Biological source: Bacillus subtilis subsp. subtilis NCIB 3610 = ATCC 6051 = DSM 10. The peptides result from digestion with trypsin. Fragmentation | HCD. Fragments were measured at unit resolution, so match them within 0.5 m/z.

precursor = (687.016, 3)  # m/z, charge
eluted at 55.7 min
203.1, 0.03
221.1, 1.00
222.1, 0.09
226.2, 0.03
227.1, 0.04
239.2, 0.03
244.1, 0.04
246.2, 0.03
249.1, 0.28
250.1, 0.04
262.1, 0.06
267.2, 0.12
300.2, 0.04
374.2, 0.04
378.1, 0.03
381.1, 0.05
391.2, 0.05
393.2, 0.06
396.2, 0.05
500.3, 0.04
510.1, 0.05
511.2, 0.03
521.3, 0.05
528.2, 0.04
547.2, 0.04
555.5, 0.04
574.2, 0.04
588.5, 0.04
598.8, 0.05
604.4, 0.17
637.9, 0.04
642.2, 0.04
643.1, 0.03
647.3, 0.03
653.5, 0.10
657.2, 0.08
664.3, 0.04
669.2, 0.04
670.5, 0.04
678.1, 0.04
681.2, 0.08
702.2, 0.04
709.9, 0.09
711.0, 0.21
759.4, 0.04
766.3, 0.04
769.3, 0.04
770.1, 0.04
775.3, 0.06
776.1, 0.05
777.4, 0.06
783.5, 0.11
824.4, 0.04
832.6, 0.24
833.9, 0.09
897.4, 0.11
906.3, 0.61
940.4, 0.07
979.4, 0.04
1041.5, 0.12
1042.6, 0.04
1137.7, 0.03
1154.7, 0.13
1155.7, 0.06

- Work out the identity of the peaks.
  246.2  y(2) +VK
393.2  y(3) +F
664.3  y(5) +RD
777.4  y(6) +L
940.4  y(7) +Y
1041.5  y(8) +T
521.3  y(8)^2+
1154.7  y(9) +L
711.0  y(11)^2+ +HE
775.3  y(12)^2+ +E
832.6  y(13)^2+ +N
906.3  y(14)^2+ +F
604.4  y(14)^3+
979.4  y(15)^2+ +F
653.5  y(15)^3+
249.1  b(2) +TF
396.2  b(3) +F
510.1  b(4) +N
833.9  b(13)^2+
378.1  b(3)-H2O
221.1  a(2)
897.4  y(14)-NH3^2+ or y(14)-H2O^2+
681.2  parent-H2O^3+
1042.6  y(8) isotope
1155.7  y(9) isotope

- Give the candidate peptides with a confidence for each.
  TFFNEHELTYLRDFVK (very strong)

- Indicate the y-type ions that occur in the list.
  y2, y3, y5, y6, y7, y8, y9, y11, y12, y13, y14 and y15.

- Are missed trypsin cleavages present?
  The chain stayed uncut after R12, which makes 1.

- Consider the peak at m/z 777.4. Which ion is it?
  The ion y(6) gives the peak at m/z 777.4; it corresponds to the last 6 residues (LRDFVK), charge 1+.